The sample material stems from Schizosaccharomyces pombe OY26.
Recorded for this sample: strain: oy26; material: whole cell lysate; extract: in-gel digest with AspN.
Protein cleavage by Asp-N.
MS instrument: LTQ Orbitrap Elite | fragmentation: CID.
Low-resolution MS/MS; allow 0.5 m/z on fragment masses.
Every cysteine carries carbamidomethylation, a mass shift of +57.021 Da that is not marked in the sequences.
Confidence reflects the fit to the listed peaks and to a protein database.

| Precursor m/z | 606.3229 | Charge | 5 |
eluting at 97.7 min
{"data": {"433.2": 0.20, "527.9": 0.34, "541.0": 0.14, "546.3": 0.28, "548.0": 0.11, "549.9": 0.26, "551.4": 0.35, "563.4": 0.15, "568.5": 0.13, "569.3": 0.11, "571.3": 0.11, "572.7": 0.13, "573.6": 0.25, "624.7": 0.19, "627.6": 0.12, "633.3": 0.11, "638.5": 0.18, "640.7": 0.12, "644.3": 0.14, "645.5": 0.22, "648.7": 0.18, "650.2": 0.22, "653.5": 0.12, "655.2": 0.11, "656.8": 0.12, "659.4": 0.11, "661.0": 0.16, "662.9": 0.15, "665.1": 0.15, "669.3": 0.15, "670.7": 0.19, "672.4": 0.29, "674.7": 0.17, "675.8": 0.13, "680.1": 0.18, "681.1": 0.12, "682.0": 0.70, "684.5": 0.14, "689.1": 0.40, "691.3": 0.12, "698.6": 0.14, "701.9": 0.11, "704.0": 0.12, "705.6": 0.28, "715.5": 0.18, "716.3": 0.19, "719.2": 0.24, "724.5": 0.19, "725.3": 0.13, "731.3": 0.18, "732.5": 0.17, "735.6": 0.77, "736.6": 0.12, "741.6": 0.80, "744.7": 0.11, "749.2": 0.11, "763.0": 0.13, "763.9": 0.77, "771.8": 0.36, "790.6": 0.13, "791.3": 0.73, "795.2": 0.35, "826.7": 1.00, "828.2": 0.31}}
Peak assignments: 433.2: y4 | 527.9: b15^3 | 546.3: y5 | 551.4: b16^3 | 689.1: y14^2 | 716.3: y7 | 724.5: y15^2 | 741.6: b14^2 | 791.3: b15^2 | 826.7: b16^2 | 828.2: b25^3
ID: DGRALNKSINPDEAVAYGAAVQAAVLTNKA
Match confidence: very likely
Could also be: none found
Modifications: none | Chemical formula: C130H215N39O44 | Calculated mass: 3026.5785 Da | Matched intensity: 32% | Protein match: Ribosome-associated molecular chaperone sks2 (sks2, Q10284) | Location: 357-386 | Protein's organism: Schizosaccharomyces pombe | Precursor neutral mass: 3026.578 Da